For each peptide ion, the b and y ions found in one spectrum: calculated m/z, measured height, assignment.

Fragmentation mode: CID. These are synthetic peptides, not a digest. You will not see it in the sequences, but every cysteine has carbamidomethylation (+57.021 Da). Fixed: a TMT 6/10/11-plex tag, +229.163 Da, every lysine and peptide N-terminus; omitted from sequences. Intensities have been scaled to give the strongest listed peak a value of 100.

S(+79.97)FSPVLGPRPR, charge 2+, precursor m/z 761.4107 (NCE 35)
[891.552] 100.0 <y8>
[582.347] 57.0 <y5>
[695.431] 55.0 <y6>
[728.322] 48.0 <b4>
[940.474] 44.0 <b6>
[827.390] 32.0 <b5>
[978.584] 28.0 <y9>
[1125.653] 28.0 <y10>
[446.280] 24.0 <y8++>
[1250.650] 22.0 <b9>
[625.828] 18.0 <b9++>
[563.330] 16.0 <y10++>
[397.169] 15.0 <b1>
[489.796] 15.0 <y9++>
[674.355] 14.0 <b10++>
[631.269] 13.0 <b3>
[272.172] 11.0 <y2>
[525.326] 11.0 <y4>
[1347.702] 10.0 <b10>
[544.237] 7.0 <b2>
[794.500] 5.0 <y7>
[997.496] 5.0 <b7>
[428.273] 3.0 <y3>
[397.753] 2.0 <y7++>

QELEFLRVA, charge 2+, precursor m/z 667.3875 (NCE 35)
[573.329] 100.0 <b7++>
[729.398] 46.0 <b4>
[605.377] 31.0 <y5>
[876.466] 26.0 <b5>
[487.271] 22.0 <b2>
[847.504] 22.0 <y7>
[622.864] 19.0 <b8++>
[976.546] 15.0 <y8>
[600.355] 14.0 <b3>
[989.551] 11.0 <b6>
[358.229] 9.0 <b1>
[734.420] 7.0 <y6>
[488.777] 4.0 <y8++>
[458.309] 3.0 <y4>
[345.224] 2.0 <y3>

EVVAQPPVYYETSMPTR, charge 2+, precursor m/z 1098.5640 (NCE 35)
[1440.683] 100.0 <y12>
[756.445] 56.0 <b5>
[628.387] 23.0 <b4>
[557.350] 22.0 <b3>
[458.281] 20.0 <b2>
[1639.778] 13.0 <y14>
[359.213] 11.0 <b1>
[1568.741] 7.0 <y13>
[1343.630] 6.0 <y11>
[1738.847] 6.0 <y15>
[692.340] 5.0 <y6>
[720.845] 4.0 <y12++>
[1147.509] 4.0 <y9>
[984.445] 3.0 <y8>
[1837.915] 3.0 <y16>
[821.382] 2.0 <y7>
[853.498] 2.0 <b6>
[1049.619] 2.0 <b8>
[1504.788] 2.0 <b11>
[373.219] 1.0 <y3>
[591.292] 1.0 <y5>
[1823.909] 1.0 <b14>

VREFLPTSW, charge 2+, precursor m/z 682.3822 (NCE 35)
[874.535] 100.0 <b5>
[580.337] 78.0 <b8++>
[490.230] 42.0 <y4>
[536.821] 40.0 <b7++>
[486.297] 32.0 <b6++>
[292.129] 28.0 <y2>
[437.771] 21.0 <b5++>
[1072.635] 20.0 <b7>
[761.451] 15.0 <b4>
[1159.667] 11.0 <b8>
[614.382] 8.0 <b3>
[1035.526] 8.0 <y8>
[381.229] 7.0 <b4++>
[603.314] 7.0 <y5>
[205.097] 6.0 <y1>
[329.239] 5.0 <b1>
[485.340] 4.0 <b2>
[393.177] 3.0 <y3>
[750.382] 1.0 <y6>

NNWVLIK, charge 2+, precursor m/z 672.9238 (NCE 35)
[376.276] 100.0 <y1>
[602.444] 75.0 <y3>
[644.335] 65.6 <b3>
[856.488] 60.9 <b5>
[489.360] 57.8 <y2>
[969.572] 57.8 <b6>
[743.404] 56.2 <b4>
[701.512] 34.4 <y4>
[458.256] 23.4 <b2>
[887.592] 18.8 <y5>
[344.213] 14.1 <b1>
[1001.635] 12.5 <y6>
[501.321] 10.9 <y6++>
[444.299] 4.7 <y5++>

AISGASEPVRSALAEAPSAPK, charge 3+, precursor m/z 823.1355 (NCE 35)
[728.450] 100.0 <y5>
[473.328] 92.0 <y2>
[870.478] 81.0 <b16++>
[998.039] 62.0 <b19++>
[1027.558] 61.0 <y19++>
[834.960] 60.0 <b15++>
[811.975] 51.0 <y14++>
[845.457] 48.0 <b7>
[1084.100] 44.0 <y20++>
[799.488] 41.0 <y6>
[962.521] 37.0 <b18++>
[734.920] 27.0 <b13++>
[770.438] 27.0 <b14++>
[984.042] 22.0 <y18++>
[999.567] 19.0 <y8>
[414.291] 17.0 <b2>
[301.207] 14.0 <b1>
[629.382] 14.0 <b5>
[544.366] 13.0 <y3>
[678.378] 13.0 <b12++>
[920.012] 13.0 <y16++>
[716.414] 12.0 <b6>
[599.343] 11.0 <b10++>
[376.276] 10.0 <y1>
[501.323] 9.0 <b3>
[631.398] 9.0 <y4>
[928.530] 9.0 <y7>
[1739.949] 9.0 <b16>
[642.859] 8.0 <b11++>
[955.531] 7.0 <y17++>
[558.345] 6.0 <b4>
[1270.720] 6.0 <y11>
[713.914] 5.0 <y12++>
[919.004] 5.0 <b17++>
[1041.578] 5.0 <b9>
[1112.651] 5.0 <y9>
[1668.912] 5.0 <b15>
[364.729] 4.0 <y5++>
[1468.832] 4.0 <b13>
[876.496] 3.0 <y15++>
[1183.688] 3.0 <y10>
[1995.071] 3.0 <b19>
[316.202] 2.0 <y4++>
[400.247] 2.0 <y6++>
[556.829] 2.0 <y9++>
[635.864] 2.0 <y11++>
[942.509] 2.0 <b8>
[1046.565] 2.0 <b20++>
[1539.869] 2.0 <b14>
[1839.017] 2.0 <y16>
[763.449] 1.0 <y13++>
[1355.748] 1.0 <b12>
[1622.943] 1.0 <y14>

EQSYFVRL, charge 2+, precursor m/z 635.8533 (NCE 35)
[570.306] 100.0 <b7++>
[884.435] 49.0 <b5>
[737.367] 32.0 <b4>
[983.504] 31.0 <b6>
[912.494] 19.0 <y7>
[784.435] 17.0 <y6>
[359.213] 16.0 <b1>
[487.271] 16.0 <b2>
[574.303] 11.0 <b3>
[697.403] 6.0 <y5>
[534.340] 5.0 <y4>
[387.271] 4.0 <y3>
[288.203] 3.0 <y2>
[456.751] 2.0 <y7++>

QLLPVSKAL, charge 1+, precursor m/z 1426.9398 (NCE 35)
[843.550] 100.0 <y6>
[1295.845] 68.0 <b8>
[1224.808] 55.0 <b7>
[584.397] 34.0 <b3>
[1069.718] 23.0 <y8>
[956.634] 21.0 <y7>
[780.518] 17.0 <b5>
[647.429] 16.0 <y4>
[471.313] 13.0 <b2>
[867.550] 9.0 <b6>
[560.397] 4.0 <y3>
[681.450] 4.0 <b4>

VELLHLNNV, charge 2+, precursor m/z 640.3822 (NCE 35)
[581.843] 100.0 <b8++>
[524.821] 58.0 <b7++>
[411.258] 28.0 <b5++>
[684.449] 26.0 <b4>
[821.508] 23.0 <b5>
[934.592] 20.0 <b6>
[467.800] 19.0 <b6++>
[596.315] 10.0 <y5>
[822.483] 9.0 <y7>
[571.365] 7.0 <b3>
[459.256] 5.0 <y4>
[329.239] 4.0 <b1>
[346.172] 4.0 <y3>
[458.281] 4.0 <b2>
[476.267] 2.0 <y8++>
[709.399] 2.0 <y6>
[232.129] 1.0 <y2>
[951.526] 1.0 <y8>

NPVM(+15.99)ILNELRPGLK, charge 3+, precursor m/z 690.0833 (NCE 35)
[643.434] 100.0 <y4>
[344.213] 66.6 <b1>
[863.018] 66.6 <y13++>

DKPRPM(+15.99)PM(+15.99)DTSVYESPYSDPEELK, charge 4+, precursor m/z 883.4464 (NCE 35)
[896.429] 100.0 <b19+++>
[844.498] 83.0 <y5>
[1113.053] 76.0 <b15++>
[742.371] 64.0 <b15+++>
[1014.809] 61.0 <b22+++>
[1052.662] 61.0 <b5>
[1344.140] 59.0 <b19++>
[1069.537] 53.0 <b14++>
[829.076] 44.0 <b17+++>
[422.753] 30.0 <y5++>
[653.840] 29.0 <y9++>
[858.087] 29.0 <b18+++>
[697.356] 21.0 <y10++>
[959.525] 21.0 <y6>
[1046.557] 21.0 <y7>
[1005.015] 19.0 <b13++>
[923.484] 18.0 <b12++>
[1243.111] 17.0 <b17++>
[489.360] 16.0 <y2>
[1306.673] 16.0 <y9>
[376.276] 15.0 <y1>
[971.794] 15.0 <b21+++>
[713.360] 14.0 <b14+++>
[618.402] 13.0 <y3>
[747.445] 12.0 <y4>
[779.910] 12.0 <b9++>
[843.409] 9.0 <y12++>
[928.780] 9.0 <b20+++>
[670.346] 7.0 <b13+++>
[774.722] 7.0 <b16+++>
[1286.627] 6.0 <b18++>
[1209.620] 5.0 <y8>
[615.992] 4.0 <b12+++>
[345.197] 3.0 <b1>
[480.266] 3.0 <y6++>
[600.352] 3.0 <b6++>
[1062.863] 3.0 <y23+++>
[1393.705] 3.0 <y10>
[520.276] 2.0 <b9+++>
[523.782] 2.0 <y7++>
[648.879] 2.0 <b7++>
[722.396] 1.0 <b8++>
[761.877] 1.0 <y11++>
[1288.585] 1.0 <y20++>

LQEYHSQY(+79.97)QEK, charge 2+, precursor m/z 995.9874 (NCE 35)
[987.510] 100.0 <b6>
[900.478] 85.0 <b5>
[1091.497] 74.0 <y6>
[763.419] 67.0 <b4>
[600.355] 66.0 <b3>
[1228.556] 53.0 <y7>
[1391.619] 42.0 <y8>
[376.276] 31.0 <y1>
[471.313] 31.0 <b2>
[1615.699] 25.0 <b10>
[876.407] 21.0 <y4>
[1115.568] 17.0 <b7>
[343.254] 15.0 <b1>
[633.377] 15.0 <y3>
[505.318] 11.0 <y2>
[1486.656] 9.0 <b9>
[1358.598] 8.0 <b8>
[808.353] 6.0 <b10++>
[1520.662] 6.0 <y9>
[696.313] 4.0 <y8++>
[743.832] 4.0 <b9++>
[824.864] 4.0 <y10++>
[760.835] 3.0 <y9++>
[1004.465] 3.0 <y5>
[614.782] 2.0 <y7++>
[502.736] 1.0 <y5++>
[558.288] 1.0 <b7++>

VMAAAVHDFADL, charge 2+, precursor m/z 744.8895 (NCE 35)
[679.342] 100.0 <b11++>
[512.776] 50.0 <b8++>
[621.829] 45.0 <b10++>
[586.310] 43.0 <b9++>
[772.459] 28.0 <b6>
[673.390] 15.0 <b5>
[717.320] 14.0 <y6>
[455.263] 7.0 <b7++>
[909.518] 7.0 <b7>
[602.353] 5.0 <b4>
[329.239] 2.0 <b1>
[460.279] 2.0 <b2>
[531.316] 2.0 <b3>
[816.389] 2.0 <y7>
[1024.545] 2.0 <b8>
[580.261] 1.0 <y5>
[887.426] 1.0 <y8>
[1029.500] 1.0 <y10>
[1160.541] 1.0 <y11>